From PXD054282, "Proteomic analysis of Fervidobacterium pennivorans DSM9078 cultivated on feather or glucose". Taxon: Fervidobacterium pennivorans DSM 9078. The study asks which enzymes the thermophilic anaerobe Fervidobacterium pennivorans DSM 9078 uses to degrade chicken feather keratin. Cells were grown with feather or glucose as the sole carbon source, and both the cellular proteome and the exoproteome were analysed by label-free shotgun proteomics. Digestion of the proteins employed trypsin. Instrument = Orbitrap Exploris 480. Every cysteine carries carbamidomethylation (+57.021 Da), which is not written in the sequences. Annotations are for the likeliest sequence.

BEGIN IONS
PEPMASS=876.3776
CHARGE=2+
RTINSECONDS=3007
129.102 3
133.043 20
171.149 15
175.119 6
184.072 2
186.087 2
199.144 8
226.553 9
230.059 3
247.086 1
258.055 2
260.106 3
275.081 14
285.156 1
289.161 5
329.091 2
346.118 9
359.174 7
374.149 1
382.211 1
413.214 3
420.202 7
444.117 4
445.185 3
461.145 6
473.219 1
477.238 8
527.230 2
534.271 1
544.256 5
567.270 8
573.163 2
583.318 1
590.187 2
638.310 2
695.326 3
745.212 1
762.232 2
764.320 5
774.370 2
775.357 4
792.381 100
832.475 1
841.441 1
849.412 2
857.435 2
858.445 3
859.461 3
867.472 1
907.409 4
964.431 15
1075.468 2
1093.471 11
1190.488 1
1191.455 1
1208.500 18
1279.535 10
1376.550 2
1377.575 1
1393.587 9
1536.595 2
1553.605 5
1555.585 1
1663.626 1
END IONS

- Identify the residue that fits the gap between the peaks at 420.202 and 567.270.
  The gap comes to 147.068. The residue that fits is phenylalanine (F), residue mass 147.068.

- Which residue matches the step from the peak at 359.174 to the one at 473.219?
  Observed difference: 114.045. Matching residue: asparagine (N). Residue mass: 114.043.

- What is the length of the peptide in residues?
  16 residues in total.

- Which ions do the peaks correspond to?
  133.04,Imm-C(cam)
171.15,a2
175.12,y1
186.09,NA internal
199.14,b2
247.09,CN-CO internal
260.11,VC internal
275.08,CN internal
289.16,y2
346.12,CNA internal
359.17,b3
374.15,VCN internal
420.20,y3
445.19,VCNA internal
461.15,CNAD internal
473.22,b4
527.23,b5-NH3
544.26,b5
567.27,y4
638.31,y5
695.33,y6
775.36,y7-NH3
792.38,y7
907.41,y8
964.43,y9
1075.47,y10-H2O
1093.47,y10
1190.49,y11-H2O
1208.50,y11
1279.54,y12
1376.55,y13-NH3
1393.59,y13
1536.60,y14-NH3
1553.61,y14

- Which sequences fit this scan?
  VVCNADEGDPGAFMNR 0.99

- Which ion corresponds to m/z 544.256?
  m/z 544.256: b5, the first 5 residues (VVCNA), charge 1+.